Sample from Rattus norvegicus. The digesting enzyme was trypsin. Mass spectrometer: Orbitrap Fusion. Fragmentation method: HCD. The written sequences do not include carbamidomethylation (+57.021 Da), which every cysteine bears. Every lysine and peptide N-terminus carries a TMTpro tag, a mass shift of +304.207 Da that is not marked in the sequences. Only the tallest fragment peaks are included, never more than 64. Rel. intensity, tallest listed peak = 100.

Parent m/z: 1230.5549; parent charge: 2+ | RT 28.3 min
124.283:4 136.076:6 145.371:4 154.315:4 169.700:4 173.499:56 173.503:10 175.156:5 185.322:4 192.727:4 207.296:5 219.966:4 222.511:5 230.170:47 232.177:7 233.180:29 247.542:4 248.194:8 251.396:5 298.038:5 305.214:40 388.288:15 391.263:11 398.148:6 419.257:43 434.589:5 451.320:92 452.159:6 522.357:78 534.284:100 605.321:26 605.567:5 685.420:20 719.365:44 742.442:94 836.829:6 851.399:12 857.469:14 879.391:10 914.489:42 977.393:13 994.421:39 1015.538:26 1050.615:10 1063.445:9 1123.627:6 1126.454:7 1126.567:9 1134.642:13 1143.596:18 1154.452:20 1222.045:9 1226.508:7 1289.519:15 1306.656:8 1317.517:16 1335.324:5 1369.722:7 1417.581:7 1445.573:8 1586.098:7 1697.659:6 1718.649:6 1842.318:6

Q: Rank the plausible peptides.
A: NDANCDCYQTGDGYAK, very strong, 99%

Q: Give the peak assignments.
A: [(451.320, "y1"), (522.357, "y2"), (685.420, "y3"), (742.442, "y4"), (857.469, "y5"), (914.489, "y6"), (1015.538, "y7"), (1143.596, "y8"), (1306.656, "y9"), (419.257, "b1"), (534.284, "b2"), (605.321, "b3"), (719.365, "b4"), (879.391, "b5"), (994.421, "b6"), (1154.452, "b7"), (1317.517, "b8"), (1445.573, "b9"), (1126.567, "y8-NH3"), (977.393, "b6-NH3"), (391.263, "a1"), (851.399, "a5"), (1126.454, "a7"), (1289.519, "a8"), (1417.581, "a9"), (1222.045, "precursor-NH3²⁺"), (452.159, "int. CYQ"), (136.076, "imm. Y"), (305.214, "intact tag")]

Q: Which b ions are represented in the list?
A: b1, b2, b3, b4, b5, b6, b7, b8 and b9.

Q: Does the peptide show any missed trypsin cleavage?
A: No site was missed.

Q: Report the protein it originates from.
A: Teneurin transmembrane protein 3 (Tenm3, A0ABK0M886), residues 1473 to 1488.

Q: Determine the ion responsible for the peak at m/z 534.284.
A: At m/z 534.284: b2, corresponding to the first 2 residues (ND), charge 1+.